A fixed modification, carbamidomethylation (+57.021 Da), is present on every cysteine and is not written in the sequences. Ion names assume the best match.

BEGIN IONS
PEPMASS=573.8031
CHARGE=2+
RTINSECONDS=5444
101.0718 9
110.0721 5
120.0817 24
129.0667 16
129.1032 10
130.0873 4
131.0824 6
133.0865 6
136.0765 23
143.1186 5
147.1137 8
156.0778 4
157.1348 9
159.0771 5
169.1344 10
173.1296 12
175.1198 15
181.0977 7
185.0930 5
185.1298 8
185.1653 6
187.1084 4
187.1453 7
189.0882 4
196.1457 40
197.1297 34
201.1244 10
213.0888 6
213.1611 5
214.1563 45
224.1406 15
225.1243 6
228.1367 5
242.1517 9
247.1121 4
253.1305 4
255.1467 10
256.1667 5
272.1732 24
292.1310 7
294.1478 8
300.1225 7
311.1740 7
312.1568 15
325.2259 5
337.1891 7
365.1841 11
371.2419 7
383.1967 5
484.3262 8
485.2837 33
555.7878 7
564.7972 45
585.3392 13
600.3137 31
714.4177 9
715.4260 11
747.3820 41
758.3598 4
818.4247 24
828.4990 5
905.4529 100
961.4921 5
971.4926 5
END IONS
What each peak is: 175.1198 = y1+ +R, 272.1732 = y2+ +P, 371.2419 = y3+ +V, 485.2837 = y4+ +N, 600.3137 = y5+ +D, 747.3820 = y6+ +F, 818.4247 = y7+ +A, 905.4529 = y8+ +S, 242.1517 = b2+ +QI, 255.1467 = y2-NH3+, 224.1406 = b2-H2O+, 225.1243 = b2-NH3+, 311.1740 = b3-H2O+, 312.1568 = b3-NH3+, 383.1967 = b4-NH3+, 101.0718 = a1+, 214.1563 = a2+, 564.7972 = prec-H2O++, 131.0824 = int(SA-CO), 159.0771 = int(SA), 169.1344 = int(VP-CO), 173.1296 = int(IS-CO), 197.1297 = int(VP), 201.1244 = int(IS), 120.0817 = imm(F)
Interpretation: QISAFDNVPR [0.99]
Molecular formula: C50H79N15O16
Monoisotopic mass: 1145.5829 Da
Bonds covered: 8 of 9
Source protein: Cell growth-regulating nucleolar protein (LYAR, Q9NX58)
Location: 100-109
Observed mass: 1145.592 Da

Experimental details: The biological source of the sample is Homo sapiens. Recorded for this sample: method: Q Exactive, LC-MS/MS. How were the ions fragmented? By HCD.